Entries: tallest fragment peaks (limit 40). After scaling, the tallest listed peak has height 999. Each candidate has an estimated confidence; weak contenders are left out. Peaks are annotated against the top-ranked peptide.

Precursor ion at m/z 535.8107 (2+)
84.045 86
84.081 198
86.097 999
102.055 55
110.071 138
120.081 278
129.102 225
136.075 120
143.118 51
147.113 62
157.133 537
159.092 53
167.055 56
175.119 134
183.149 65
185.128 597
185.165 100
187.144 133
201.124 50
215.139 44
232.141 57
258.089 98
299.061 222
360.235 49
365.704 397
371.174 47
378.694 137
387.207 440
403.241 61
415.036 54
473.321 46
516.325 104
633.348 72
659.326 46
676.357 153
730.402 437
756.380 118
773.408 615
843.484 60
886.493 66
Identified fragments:
* 86.097 = L/I immonium
* 157.133 = a2
* 175.119 = y1
* 185.128 = b2
* 232.141 = y2
* 258.089 = int PC[+57.0215]
* 371.174 = int LPC[+57.0215]
* 378.694 = y6-NH3 2+
* 387.207 = y6 2+
* 403.241 = y3
* 516.325 = y4
* 659.326 = y5-NH3
* 676.357 = y5
* 756.380 = y6-NH3
* 773.408 = y6
* 886.493 = y7
Likeliest peptide: AILPC[+57.0215]IK[+43.0058]GR
Estimated confidence: high, 90%
Elemental formula: C46H83N15O12S; Calculated mass: 1069.6066 Da; Precursor mass error: +0.2 ppm; Bond coverage: 7 of 8; Order taken from the database: A1-I2

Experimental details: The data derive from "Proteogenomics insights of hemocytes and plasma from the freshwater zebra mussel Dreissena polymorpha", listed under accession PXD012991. organism=Dreissena polymorpha. Digestion of the proteins employed trypsin. The instrument was Q Exactive.